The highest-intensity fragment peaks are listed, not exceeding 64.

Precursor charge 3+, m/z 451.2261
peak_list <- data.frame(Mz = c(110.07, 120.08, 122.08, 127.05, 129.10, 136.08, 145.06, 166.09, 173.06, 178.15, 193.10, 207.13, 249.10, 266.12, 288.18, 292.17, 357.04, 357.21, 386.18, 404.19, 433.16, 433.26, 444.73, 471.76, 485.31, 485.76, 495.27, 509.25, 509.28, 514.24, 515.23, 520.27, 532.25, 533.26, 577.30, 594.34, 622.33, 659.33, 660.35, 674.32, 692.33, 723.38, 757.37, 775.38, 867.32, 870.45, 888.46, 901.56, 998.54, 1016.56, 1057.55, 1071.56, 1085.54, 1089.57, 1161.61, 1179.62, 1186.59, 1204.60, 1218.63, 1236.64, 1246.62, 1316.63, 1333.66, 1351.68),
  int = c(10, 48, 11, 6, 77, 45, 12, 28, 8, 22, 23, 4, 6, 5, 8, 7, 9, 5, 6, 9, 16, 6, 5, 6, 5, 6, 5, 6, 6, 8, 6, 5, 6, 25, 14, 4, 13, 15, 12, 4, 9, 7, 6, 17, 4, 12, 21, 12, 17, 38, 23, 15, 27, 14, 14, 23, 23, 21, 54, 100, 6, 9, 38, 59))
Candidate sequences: {"DGYKLDKQHTF": "99%"}
Mods: none; Chemical formula: C61H90N16O19; Calculated mass: 1350.6568 Da; Precursor mass error: -0.3 ppm; Matched intensity: 64%; Backbone bonds with an ion: 10 of 10; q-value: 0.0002; Protein's organism: Homo sapiens; Neutral mass: 1350.656 Da; Residues the ladder does not order: none
Peak assignments: 1236.64: y10, 1351.68: precursor, 1218.63: y10-H2O, 120.08: Imm-F, 136.08: Imm-Y, 1016.56: y8, 166.09: y1, 1085.54: b9, 1057.55: a9, 1186.59: b10, 1179.62: y9, 888.46: y7, 998.54: y8-H2O, 775.38: y6, 1161.61: y9-H2O, 577.30: b5, 870.45: y7-H2O, 145.06: a2, 660.35: y5, 110.07: Imm-H, 692.33: b6, 404.19: y3, 514.24: y4-H2O, 173.06: b2, 292.17: YK internal, 515.23: y4-NH3, 509.25: DKQH internal, 386.18: y3-H2O, 532.25: y4, 757.37: y6-H2O, 495.27: KQHT internal, 266.12: QH internal, 444.73: y7 2+, 485.31: KLDK internal, 357.21: KLD internal, 674.32: b6-H2O

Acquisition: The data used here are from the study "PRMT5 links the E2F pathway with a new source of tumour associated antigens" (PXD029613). Material from Homo sapiens was analysed. HLA class I complexes immunoprecipitated with W6/32 antibody, eluted with acetic acid, peptides separated on ProSwift RP-1S into two pooled fractions (even/odd), label-free, Orbitrap Fusion Lumos. The sample: strain: HCT116; material: colon cancer cells. The spectra come from peptides that were not subjected to protease digestion. Spectra from Orbitrap Fusion Lumos.